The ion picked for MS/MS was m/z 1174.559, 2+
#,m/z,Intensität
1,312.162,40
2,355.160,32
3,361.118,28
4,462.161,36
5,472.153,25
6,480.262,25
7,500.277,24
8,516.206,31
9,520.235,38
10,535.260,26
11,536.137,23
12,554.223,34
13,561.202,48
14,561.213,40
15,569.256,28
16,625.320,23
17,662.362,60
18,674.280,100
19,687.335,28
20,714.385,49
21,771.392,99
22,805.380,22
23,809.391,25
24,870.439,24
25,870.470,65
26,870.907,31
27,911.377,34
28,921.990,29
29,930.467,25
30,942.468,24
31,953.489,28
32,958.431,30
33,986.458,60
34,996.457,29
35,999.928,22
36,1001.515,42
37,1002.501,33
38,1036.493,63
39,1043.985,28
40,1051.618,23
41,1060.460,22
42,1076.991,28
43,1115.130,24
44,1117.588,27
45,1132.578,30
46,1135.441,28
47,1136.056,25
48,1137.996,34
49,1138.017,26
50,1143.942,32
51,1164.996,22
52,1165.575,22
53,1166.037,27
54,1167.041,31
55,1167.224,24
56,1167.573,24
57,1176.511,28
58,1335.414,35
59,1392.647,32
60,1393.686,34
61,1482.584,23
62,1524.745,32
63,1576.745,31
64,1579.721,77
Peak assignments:
674.280  b6
771.392  y7
870.470  y8
714.385  y6
561.202  b5
1001.515  y9
361.118  b3
1166.037  precursor-NH3 2+
472.153  b4-H2O
1165.575  precursor-H2O 2+
Best hit: EGC(+71.04)EAIVDTGTSLMVGPVDEVR
Reliability: probable
Alternative assignments: none
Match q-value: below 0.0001 | Species: Homo sapiens | Neutral mass: 2347.103 Da

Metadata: organism=Homo sapiens. Conditions of this sample: material: cerebral cortex; clinical group: chronic traumatic encephalopathy; extract: sarkosyl-insoluble fraction. Enzymatic digestion was performed using trypsin. Spectrometer: timsTOF Pro.